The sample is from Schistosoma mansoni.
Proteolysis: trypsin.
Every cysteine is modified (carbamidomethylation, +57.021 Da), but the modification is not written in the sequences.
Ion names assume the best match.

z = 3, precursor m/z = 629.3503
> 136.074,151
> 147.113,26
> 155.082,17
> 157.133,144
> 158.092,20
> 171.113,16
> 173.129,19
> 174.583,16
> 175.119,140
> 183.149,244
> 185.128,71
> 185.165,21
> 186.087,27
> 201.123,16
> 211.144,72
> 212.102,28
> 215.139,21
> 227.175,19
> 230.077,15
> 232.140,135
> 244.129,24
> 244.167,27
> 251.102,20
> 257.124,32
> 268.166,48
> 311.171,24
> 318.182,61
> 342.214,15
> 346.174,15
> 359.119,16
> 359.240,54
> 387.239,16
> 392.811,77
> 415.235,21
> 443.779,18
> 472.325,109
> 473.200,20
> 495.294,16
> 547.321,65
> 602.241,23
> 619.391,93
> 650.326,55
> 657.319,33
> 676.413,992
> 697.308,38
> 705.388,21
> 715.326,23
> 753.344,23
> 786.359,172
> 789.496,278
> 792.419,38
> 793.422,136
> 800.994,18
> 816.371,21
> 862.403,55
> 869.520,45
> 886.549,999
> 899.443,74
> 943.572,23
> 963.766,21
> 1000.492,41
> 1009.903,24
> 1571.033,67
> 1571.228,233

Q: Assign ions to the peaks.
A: 175.119 = y1 +R | 359.240 = y3 +LA | 472.325 = y4 +I | 619.391 = y5 +F | 676.413 = y6 +G | 789.496 = y7 +L | 886.549 = y8 +P | 443.779 = y8(2+) | 185.128 = b2 +AL | 657.319 = b6 | 786.359 = b7 +E | 899.443 = b8 +L | 1000.492 = b9 +T | 158.092 = y1-17 | 342.214 = y3-17 | 869.520 = y8-17 | 157.133 = a2 | 171.113 = int. LG | 183.149 = int. PL-28 | 211.144 = int. PL | 215.139 = int. LT | 227.175 = int. IL | 230.077 = int. ND | 244.129 = int. DK | 268.166 = int. PLG | 318.182 = int. LGF | 359.119 = int. NDE | 415.235 = int. PLGF | 473.200 = int. DKND

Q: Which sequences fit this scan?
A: ALDKNDELTPLGFILAR, high, 99%
Probable second peptide in the scan: GQAFVVFDDISSASTALR, 3+, precursor 628.65. Ions: 186.087 = b2 | 257.124 = b3 | 547.321 = y5 | 705.388 = y7 | 792.419 = y8